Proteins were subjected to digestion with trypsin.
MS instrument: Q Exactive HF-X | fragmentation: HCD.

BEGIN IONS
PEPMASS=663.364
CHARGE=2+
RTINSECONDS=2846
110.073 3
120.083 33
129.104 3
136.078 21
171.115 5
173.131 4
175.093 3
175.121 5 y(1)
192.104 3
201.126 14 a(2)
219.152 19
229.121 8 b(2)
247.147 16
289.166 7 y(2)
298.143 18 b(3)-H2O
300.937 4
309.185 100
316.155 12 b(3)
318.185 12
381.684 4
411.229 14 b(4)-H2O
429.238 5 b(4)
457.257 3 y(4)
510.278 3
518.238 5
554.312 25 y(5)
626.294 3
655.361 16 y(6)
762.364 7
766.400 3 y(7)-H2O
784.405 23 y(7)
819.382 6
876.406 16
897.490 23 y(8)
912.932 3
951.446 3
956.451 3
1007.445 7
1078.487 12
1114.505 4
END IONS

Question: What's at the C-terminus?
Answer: Arginine, symbol R.

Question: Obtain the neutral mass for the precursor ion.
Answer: It comes to 1324.713 Da, via (m/z − 1.00728) × 2.

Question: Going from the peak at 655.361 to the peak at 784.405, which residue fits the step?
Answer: gap=129.044; residue=glutamate (E); residue mass=129.043

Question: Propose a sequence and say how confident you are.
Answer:
* DLSIIETPPANR (prob. 99%)
Probably mixed in: FVAMGGPFGGDGGR [z=2] - 247.147 [b(2)] | 318.185 [b(3)] | 518.238 [y(6)] | 762.364 [y(8)] | 819.382 [y(9)] | 876.406 [y(10)] | 1007.445 [y(11)] | 1078.487 [y(12)]